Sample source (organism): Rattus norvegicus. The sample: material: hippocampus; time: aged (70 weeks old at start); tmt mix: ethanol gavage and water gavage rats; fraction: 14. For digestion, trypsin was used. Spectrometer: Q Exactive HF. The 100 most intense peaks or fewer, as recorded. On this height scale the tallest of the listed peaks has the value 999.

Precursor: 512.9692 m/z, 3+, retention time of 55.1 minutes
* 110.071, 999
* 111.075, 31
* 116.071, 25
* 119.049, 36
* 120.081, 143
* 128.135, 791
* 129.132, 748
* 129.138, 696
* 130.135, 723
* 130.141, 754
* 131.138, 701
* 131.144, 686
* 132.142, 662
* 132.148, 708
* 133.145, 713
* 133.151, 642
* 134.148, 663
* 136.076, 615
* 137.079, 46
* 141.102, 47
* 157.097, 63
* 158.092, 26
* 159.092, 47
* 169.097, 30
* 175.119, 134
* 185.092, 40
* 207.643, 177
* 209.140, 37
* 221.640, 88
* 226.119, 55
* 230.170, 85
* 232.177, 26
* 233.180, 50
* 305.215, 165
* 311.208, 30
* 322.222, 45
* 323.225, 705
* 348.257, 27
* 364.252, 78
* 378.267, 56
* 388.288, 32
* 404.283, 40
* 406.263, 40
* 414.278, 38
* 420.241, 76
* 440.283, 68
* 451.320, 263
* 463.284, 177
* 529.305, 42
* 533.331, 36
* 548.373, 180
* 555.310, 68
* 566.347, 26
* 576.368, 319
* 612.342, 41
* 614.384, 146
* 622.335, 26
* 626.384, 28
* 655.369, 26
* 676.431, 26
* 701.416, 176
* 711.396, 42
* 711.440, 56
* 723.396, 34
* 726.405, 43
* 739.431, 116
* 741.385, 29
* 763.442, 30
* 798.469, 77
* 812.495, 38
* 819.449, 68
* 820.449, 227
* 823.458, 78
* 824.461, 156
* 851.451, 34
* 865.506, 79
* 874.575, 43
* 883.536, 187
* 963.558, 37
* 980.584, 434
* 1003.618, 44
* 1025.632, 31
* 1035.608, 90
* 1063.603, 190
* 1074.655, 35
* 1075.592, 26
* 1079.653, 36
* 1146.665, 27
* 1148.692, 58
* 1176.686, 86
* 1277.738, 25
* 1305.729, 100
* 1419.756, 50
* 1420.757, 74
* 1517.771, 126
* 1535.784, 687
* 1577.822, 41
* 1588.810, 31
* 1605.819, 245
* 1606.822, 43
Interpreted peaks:
reporter: 128.135
reporter: 130.141
reporter: 129.132
reporter: 130.135
reporter: 133.145
reporter: 132.148
reporter: 131.138
reporter: 129.138
reporter: 131.144
reporter: 134.148
reporter: 132.142
reporter: 133.151
Y immonium: 136.076
b3: 576.368
y1: 451.320
a3: 548.373
b2: 463.284
y3: 701.416
tag ion: 305.215
y2: 614.384
b4: 739.431
y4: 798.469
a4: 711.440
a1: 378.267
Y immonium+i: 137.079
b1: 406.263
What it could be: {"[TMTpro]-TGLYPSYK[TMTpro]": 0.99}
Calculated mass: 1535.8845 Da; Mass error: +0.8 ppm; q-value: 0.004; Species: Rattus norvegicus; Neutral mass: 1535.886 Da